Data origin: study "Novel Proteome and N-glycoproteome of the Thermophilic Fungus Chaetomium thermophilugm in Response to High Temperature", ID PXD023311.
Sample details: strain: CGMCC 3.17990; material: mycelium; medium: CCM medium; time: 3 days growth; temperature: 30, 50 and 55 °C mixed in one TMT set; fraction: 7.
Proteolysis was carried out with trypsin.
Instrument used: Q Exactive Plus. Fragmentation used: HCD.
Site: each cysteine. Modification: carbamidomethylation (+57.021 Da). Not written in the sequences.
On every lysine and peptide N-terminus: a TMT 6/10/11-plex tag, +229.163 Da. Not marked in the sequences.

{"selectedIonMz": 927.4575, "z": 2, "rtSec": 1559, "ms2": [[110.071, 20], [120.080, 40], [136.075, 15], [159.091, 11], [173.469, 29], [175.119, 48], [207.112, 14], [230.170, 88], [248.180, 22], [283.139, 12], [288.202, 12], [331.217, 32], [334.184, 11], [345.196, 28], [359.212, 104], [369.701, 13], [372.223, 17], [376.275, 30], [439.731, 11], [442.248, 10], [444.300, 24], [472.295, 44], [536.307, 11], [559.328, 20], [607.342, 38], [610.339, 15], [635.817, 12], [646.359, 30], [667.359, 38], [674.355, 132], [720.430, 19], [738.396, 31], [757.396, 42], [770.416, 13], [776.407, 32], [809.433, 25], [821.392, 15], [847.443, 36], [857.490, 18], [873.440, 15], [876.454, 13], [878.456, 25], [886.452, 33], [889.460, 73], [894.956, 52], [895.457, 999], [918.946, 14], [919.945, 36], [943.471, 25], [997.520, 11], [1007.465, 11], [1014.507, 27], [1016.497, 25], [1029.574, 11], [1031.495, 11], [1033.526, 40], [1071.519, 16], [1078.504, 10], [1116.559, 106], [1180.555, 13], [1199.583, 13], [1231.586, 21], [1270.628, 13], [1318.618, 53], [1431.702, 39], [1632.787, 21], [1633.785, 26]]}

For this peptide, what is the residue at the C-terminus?
R = arginine.

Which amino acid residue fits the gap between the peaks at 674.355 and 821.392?
Observed difference: 147.037. Matching residue: methionine (M) with oxidation. Residue mass: 147.035.

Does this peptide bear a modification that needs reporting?
Yes, it has oxidation on M5.

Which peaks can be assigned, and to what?
159.091 -> imm W; 175.119 -> y1; 230.170 -> tag ion; 288.202 -> y2; 331.217 -> a1; 359.212 -> b1; 372.223 -> y3-NH3; 444.300 -> a2; 472.295 -> b2; 559.328 -> b3; 646.359 -> a4; 674.355 -> b4; 757.396 -> b5-CH4SO; 776.407 -> y7; 821.392 -> b5; 847.443 -> y8; 895.457 -> parent-CH4SO++; 918.946 -> parent-NH3++; 943.471 -> b6-CH4SO; 1007.465 -> b6; 1014.507 -> b7-CH4SO; 1016.497 -> y9-NH3; 1033.526 -> y9; 1078.504 -> b7; 1116.559 -> y10-CH4SO; 1180.555 -> y10; 1199.583 -> b9-CH4SO; 1231.586 -> y11-CH4SO; 1270.628 -> b10-CH4SO; 1318.618 -> y12-CH4SO; 1431.702 -> y13-CH4SO

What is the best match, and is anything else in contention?
EISDM(ox)WAGQAMTLR
Certainty: 0.99
Close rivals: none

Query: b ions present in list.
b1, b2, b3, b4, b5, b6 and b7.